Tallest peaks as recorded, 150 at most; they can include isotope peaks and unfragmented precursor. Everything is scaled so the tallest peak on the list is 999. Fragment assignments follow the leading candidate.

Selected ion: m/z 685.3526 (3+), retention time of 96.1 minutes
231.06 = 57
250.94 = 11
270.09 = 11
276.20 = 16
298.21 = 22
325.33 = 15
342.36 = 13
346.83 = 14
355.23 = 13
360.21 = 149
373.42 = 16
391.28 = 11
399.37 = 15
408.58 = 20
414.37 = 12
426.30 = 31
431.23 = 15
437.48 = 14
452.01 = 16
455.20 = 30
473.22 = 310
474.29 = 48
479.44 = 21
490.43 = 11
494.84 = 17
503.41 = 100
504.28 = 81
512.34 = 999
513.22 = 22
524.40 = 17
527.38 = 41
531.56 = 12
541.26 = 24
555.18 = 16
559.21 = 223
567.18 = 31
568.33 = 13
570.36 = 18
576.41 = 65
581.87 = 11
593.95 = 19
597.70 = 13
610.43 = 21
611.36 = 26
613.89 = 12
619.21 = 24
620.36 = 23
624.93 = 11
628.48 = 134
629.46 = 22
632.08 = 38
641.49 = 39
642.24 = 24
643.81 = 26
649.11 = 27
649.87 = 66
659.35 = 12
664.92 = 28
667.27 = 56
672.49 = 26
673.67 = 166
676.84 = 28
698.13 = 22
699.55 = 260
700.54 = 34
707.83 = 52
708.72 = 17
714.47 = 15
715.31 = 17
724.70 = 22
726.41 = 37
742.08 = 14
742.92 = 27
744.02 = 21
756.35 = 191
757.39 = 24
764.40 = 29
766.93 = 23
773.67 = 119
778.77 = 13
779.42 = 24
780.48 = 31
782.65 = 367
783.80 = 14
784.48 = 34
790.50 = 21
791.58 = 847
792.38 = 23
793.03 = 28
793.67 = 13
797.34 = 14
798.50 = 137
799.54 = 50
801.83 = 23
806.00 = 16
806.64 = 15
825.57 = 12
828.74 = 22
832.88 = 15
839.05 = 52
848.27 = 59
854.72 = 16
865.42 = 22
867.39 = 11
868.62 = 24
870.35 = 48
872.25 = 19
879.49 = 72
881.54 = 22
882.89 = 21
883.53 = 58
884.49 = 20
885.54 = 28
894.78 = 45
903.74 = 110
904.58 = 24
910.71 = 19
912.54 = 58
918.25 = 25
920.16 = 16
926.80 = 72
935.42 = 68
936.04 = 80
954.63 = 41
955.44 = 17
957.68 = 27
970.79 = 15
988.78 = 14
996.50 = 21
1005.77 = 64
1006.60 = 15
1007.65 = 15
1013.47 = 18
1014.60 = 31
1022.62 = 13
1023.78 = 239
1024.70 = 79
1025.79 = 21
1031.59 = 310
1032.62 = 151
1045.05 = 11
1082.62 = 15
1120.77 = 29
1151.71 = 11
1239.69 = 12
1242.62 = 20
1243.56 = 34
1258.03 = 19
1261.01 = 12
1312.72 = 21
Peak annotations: 298.21 y2 +LR(+10.01), 426.30 y3 +Q, 527.38 y4 +T, 628.48 y5 +T, 699.55 y6 +A, 798.50 y7 +V, 1023.78 y9 +PQ, 512.34 y9++, 576.41 y10++ +Q, 791.58 y14++, 912.54 y16++ +EL, 231.06 b2 +TE, 360.21 b3 +E, 473.22 b4 +L, 756.35 b7 +PAD, 1031.59 b9 +FQ, 610.43 y5-H2O, 503.41 y9-H2O++, 782.65 y14-H2O++, 885.54 b8-H2O, 903.74 y16-H2O++ or b8, 474.29 b4 isotope, 629.46 y5 isotope, 700.54 y6 isotope, 757.39 b7 isotope, 799.54 y7 isotope, 1024.70 y9 isotope, 1032.62 b9 isotope
Shortlist: {"TEELPADFQPQVATTQLR(+10.01)": "99%"}
PTMs: a heavy SILAC label on R18
Chemical formula: C83[13C]6H142N20[15N]4O31
Calculated mass: 2053.0356 Da
Explained intensity: 59%
Protein match: Putative universal stress protein SAV1710 (SAV1710, Q99TF3)
Protein's organism: Staphylococcus aureus
Neutral mass: 2053.036 Da

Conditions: The specimen is from Staphylococcus aureus subsp. aureus str. Newman. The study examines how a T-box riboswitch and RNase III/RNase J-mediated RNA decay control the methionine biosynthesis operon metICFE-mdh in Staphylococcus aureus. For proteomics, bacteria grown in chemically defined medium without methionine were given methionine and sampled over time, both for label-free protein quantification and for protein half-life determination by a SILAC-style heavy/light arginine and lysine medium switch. Digestion enzyme: trypsin. How were the ions fragmented? By CID. Low-resolution MS/MS; allow 0.5 m/z on fragment masses.